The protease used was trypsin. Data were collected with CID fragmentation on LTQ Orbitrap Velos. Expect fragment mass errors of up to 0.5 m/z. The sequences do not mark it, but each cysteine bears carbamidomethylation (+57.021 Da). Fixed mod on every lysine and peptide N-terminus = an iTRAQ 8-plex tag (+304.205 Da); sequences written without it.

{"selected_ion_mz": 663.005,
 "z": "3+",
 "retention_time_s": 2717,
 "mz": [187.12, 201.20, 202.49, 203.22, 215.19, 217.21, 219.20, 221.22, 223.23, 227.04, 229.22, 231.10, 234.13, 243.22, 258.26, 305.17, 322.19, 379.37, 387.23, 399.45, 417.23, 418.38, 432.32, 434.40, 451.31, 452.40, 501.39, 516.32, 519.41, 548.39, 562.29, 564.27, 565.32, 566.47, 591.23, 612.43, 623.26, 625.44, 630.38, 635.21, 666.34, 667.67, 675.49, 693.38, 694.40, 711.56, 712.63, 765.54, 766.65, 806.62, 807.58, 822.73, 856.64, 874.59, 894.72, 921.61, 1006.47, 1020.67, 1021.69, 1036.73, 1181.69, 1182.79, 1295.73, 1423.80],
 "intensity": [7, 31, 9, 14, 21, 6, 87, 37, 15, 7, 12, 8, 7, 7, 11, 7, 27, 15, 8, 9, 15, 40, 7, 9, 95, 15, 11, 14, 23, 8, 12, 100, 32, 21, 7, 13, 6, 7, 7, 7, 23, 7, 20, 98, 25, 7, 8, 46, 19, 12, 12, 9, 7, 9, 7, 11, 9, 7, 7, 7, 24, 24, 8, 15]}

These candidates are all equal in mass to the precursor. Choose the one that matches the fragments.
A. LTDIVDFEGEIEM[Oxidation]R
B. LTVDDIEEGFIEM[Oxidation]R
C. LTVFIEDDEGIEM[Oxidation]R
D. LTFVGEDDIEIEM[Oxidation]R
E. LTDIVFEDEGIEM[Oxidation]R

Choose D, LTFVGEDDIEIEM[Oxidation]R. Matched b and y fragment ions: 7 for A, 7 for B, 7 for C, 14 for D and 6 for E.

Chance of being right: 99%
Annotated peaks:
y2 +M[Oxidation]R 322.19
y3 +E 451.31
y4 +I 564.27
y5 +E 693.38
y6 +I 806.62
y7 +D 921.61
b1 +L 418.38
b2 +T 519.41
b3 +F 666.34
b4 +V 765.54
b8 1181.69
b8^2 591.23
b10 +IE 1423.80
b10^2 712.63
y2-17 305.17
b2-18 501.39
y3 isotope 452.40
y4 isotope 565.32
y5 isotope 694.40
b4 isotope 766.65